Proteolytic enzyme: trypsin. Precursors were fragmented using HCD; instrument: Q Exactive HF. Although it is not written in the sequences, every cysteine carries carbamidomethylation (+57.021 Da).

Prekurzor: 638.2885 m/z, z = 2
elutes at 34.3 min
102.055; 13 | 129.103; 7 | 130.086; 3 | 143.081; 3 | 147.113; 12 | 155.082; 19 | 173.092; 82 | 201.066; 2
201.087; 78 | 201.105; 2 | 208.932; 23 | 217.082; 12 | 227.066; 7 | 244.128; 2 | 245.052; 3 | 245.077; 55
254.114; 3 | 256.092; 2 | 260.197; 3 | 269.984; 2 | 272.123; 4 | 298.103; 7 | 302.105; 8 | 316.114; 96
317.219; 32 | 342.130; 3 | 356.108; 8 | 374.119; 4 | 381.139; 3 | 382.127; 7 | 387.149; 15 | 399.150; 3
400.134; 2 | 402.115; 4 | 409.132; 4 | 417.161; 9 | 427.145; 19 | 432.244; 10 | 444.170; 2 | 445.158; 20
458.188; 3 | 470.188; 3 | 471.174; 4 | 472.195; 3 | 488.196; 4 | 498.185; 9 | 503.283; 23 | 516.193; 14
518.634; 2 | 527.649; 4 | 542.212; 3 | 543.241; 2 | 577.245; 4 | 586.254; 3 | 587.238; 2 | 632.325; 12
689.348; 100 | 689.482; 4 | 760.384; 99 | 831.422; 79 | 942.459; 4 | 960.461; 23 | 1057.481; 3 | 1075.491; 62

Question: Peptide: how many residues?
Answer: Number of residues: 13.

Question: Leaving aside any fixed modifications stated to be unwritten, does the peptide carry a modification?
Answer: The answer is no.

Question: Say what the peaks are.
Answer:
- imm E, 102.055
- y1-H2O, 129.103
- y1-NH3, 130.086
- int AA, 143.081
- y1, 147.113
- a2, 173.092
- b2, 201.087
- int ED-CO, 217.082
- int ED-H2O, 227.066
- int ED, 245.077
- int EAA-H2O, 254.114
- y2, 260.197
- int EAA, 272.123
- b3-H2O, 298.103
- b3, 316.114
- y3, 317.219
- int EDE-H2O, 356.108
- int EDE, 374.119
- int DEAA, 387.149
- a4, 417.161
- b4-H2O, 427.145
- y4, 432.244
- b4, 445.158
- a5, 488.196
- b5-H2O, 498.185
- y5, 503.283
- b5, 516.193
- y6, 632.325
- y7, 689.348
- y8, 760.384
- y9, 831.422
- y10-H2O, 942.459
- y10, 960.461
- y11-H2O, 1057.481
- y11, 1075.491

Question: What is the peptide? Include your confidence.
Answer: AEDEAAGEADGLK (prob. 0.99)

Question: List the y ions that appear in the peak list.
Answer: y1, y2, y3, y4, y5, y6, y7, y8, y9, y10 and y11.

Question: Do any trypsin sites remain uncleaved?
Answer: Zero missed sites.

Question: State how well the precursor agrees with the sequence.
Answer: The mass error is -0.2 ppm, as the calculated m/z is 638.2886.

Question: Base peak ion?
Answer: The signal at m/z 689.348 is annotated y7: the last 7 residues (GEADGLK), charge 1+.